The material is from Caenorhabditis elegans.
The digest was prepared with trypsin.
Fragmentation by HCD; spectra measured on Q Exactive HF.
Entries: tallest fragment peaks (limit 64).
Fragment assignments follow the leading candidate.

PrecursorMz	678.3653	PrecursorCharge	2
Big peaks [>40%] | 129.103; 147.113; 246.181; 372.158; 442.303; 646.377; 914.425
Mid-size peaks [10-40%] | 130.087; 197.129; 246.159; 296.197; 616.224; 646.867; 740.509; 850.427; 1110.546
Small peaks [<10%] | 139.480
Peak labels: 147.113 y1, 246.181 y2, 442.303 y4, 740.509 y7, 372.158 b3, 616.224 b5, 914.425 b8, 1110.546 b10, 129.103 y1-H2O, 130.087 y1-NH3, 850.427 b8-CH4SO, 197.129 a2, 296.197 int(VPV)
Proposed sequence: (-17.03)-QIM(+15.99)EDAKVPVVK
Confidence: 0.90
Mods: cyclisation to pyroglutamate on the N-terminus and oxidation on M3 | Molecular formula: C60H102N14O19S | Error: -0.4 ppm | Explained intensity: 82% | Cleavages seen: 5 of 11 | Protein: Methylcrotonoyl-CoA carboxylase subunit alpha, mitochondrial (mccc-1, O45430) | Residues: 138-149 | Organism: Caenorhabditis elegans | Residues the ladder does not order: Q1-M3, E4-D5, A6-V8, P9-V10